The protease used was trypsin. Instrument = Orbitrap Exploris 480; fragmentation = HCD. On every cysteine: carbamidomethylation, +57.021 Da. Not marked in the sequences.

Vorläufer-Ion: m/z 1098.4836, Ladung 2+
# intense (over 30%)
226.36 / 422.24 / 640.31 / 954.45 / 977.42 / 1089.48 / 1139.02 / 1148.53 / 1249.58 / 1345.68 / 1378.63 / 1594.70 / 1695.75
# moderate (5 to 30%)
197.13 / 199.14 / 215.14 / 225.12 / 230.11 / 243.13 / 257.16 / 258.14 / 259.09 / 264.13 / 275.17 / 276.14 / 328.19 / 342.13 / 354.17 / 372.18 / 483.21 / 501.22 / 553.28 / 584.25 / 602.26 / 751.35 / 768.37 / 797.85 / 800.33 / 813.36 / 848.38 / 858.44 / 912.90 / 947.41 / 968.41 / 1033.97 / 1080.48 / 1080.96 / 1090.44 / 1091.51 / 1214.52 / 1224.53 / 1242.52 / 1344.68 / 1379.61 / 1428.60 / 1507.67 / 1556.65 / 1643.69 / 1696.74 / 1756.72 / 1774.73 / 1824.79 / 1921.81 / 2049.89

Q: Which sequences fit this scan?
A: ELEETSEETGHWQSMFQK
Probability: 99%
Other candidates: -

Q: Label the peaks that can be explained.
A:
a2: 215.14
b2-H2O: 225.12
b2: 243.13
y2-H2O: 257.16
y2-NH3: 258.14
internal EE: 259.09
y2: 275.17
internal FQ: 276.14
b3-H2O: 354.17
b3: 372.18
y3: 422.24
b4-H2O: 483.21
b4: 501.22
y4: 553.28
b5-H2O: 584.25
b5: 602.26
y5: 640.31
y6-NH3: 751.35
y6: 768.37
y13²⁺: 797.85
b7-H2O: 800.33
y14²⁺: 848.38
y15²⁺: 912.90
y7: 954.45
y16-H2O²⁺: 968.41
y16²⁺: 977.42
y17²⁺: 1033.97
p-H2O²⁺: 1089.48
y8: 1091.51
y9: 1148.53
a11: 1214.52
b11: 1242.52
y10: 1249.58
y11: 1378.63
b12: 1428.60
y12: 1507.67
b13: 1556.65
y13: 1594.70
b14: 1643.69
y14: 1695.75
b15-H2O: 1756.72
b15: 1774.73
y15: 1824.79
b16: 1921.81
y17-NH3: 2049.89

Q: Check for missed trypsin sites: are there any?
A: No missed cleavages.

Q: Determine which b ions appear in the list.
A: b2, b3, b4, b5, b11, b12, b13, b14, b15 and b16.